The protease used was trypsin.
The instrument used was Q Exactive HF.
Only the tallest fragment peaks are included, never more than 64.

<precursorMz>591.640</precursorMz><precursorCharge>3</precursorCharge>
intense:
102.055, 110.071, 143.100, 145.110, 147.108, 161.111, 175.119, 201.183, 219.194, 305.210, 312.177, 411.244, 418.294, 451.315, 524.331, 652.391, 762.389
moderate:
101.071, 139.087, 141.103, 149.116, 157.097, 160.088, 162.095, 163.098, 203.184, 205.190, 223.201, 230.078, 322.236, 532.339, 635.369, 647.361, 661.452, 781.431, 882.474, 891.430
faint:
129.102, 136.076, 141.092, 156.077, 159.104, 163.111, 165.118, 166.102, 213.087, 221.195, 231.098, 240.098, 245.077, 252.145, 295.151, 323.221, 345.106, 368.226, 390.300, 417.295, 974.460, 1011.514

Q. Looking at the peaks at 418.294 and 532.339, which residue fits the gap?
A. With a residue mass of 114.043, asparagine (N) matches the gap of 114.045.

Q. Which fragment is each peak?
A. 101.071 -> imm. Q | 102.055 -> imm. E | 110.071 -> imm. H | 175.119 -> y1 | 213.087 -> internal ET-H2O | 230.078 -> internal ND | 231.098 -> internal ET | 245.077 -> internal DE | 295.151 -> y2-NH3 | 305.210 -> intact tag | 312.177 -> y2 | 390.300 -> a1 | 411.244 -> y3 | 418.294 -> b1 | 524.331 -> y4 | 532.339 -> b2 | 635.369 -> y5-NH3 | 647.361 -> b3 | 652.391 -> y5 | 762.389 -> b4 | 781.431 -> y6 | 882.474 -> y7 | 891.430 -> b5 | 974.460 -> b6-H2O | 1011.514 -> y8

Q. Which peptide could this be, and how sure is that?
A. (itraq8)-INDDETEQLVHR (99%)